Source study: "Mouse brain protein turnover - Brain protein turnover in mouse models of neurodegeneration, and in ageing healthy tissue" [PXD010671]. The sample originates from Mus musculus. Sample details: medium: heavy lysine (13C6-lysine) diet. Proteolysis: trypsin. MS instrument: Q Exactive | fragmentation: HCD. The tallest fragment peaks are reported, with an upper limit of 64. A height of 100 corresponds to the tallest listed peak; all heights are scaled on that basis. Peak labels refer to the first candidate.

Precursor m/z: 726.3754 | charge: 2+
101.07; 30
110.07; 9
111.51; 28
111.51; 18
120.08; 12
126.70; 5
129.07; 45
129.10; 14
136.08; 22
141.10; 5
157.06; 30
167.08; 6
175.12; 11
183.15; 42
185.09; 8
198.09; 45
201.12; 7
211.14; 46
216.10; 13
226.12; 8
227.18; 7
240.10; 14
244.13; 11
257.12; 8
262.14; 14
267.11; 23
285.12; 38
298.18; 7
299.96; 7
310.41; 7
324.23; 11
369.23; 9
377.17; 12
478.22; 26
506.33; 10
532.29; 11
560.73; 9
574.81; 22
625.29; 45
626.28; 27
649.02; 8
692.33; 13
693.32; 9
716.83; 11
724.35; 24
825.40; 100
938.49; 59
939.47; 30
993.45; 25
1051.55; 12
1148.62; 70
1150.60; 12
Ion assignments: y7 = 825.40 | y10 = 1148.62 | y8 = 938.49 | int(PL) = 211.14 | b3-18 = 198.09 | y5 = 625.29 | b2 = 129.07 | int(PL-28) = 183.15 | b4-18 = 285.12 | a2 = 101.07 | y4 = 478.22 | y6 = 724.35 | y10^2+ = 574.81 | y2 = 262.14 | y1-18 = 129.10 | b3 = 216.10 | immonium F = 120.08 | y3 = 377.17 | y9 = 1051.55 | y2-18 = 244.13 | int(PLI) = 324.23 | int(SP) = 185.09 | int(SPL) = 298.18 | int(TV) = 201.12 | int(LI) = 227.18 | int(SP-18) = 167.08
Peptide: GASSPLITVFTDDK as its M+1 isotope
Reliability: 0.90
Next best: LSPGHADFILPER (0.05)
More than one peptide fits the precursor and some of the fragments.
Molecular formula: C64H103N15O23; Neutral mass: 1450.736 Da (M+1 peak)